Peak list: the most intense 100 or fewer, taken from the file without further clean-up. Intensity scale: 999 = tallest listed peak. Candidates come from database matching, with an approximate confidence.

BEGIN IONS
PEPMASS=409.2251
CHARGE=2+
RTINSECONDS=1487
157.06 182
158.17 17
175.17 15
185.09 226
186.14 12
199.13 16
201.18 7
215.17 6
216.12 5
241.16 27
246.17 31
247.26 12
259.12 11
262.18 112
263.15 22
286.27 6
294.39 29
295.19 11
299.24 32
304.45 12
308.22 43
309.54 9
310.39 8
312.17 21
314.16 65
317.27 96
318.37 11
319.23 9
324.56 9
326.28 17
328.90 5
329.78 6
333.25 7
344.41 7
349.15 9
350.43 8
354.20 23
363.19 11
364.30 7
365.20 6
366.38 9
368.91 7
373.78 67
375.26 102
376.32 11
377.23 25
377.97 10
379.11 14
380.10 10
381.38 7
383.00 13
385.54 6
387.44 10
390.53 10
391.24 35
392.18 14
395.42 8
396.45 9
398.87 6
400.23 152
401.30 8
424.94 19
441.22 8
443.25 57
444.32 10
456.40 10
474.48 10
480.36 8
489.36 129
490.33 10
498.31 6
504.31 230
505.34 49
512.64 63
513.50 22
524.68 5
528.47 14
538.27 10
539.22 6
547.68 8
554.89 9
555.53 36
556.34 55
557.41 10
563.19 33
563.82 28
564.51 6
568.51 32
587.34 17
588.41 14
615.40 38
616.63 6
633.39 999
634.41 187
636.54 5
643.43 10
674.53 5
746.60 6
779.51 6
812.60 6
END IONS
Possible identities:
* AIEESLR | 65%
* LAELESR | 10%
Different peptides fit this precursor.
Matched peaks (best match):
ion	m/z
a(2) or y(1)-H2O	157.06
b(2)	185.09
b(3)	314.16
y(5)++	317.27
y(6)++	373.78
y(3)	375.26
y(3) isotope	376.32
p-H2O++	400.23
b(4)	443.25
b(4) isotope	444.32
y(4)	504.31
y(4) isotope	505.34
y(5)	633.39
y(5) isotope	634.41

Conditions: Protein cleavage by trypsin. Instrument: LTQ Orbitrap Velos, CID. Low-resolution MS/MS; allow 0.5 m/z on fragment masses.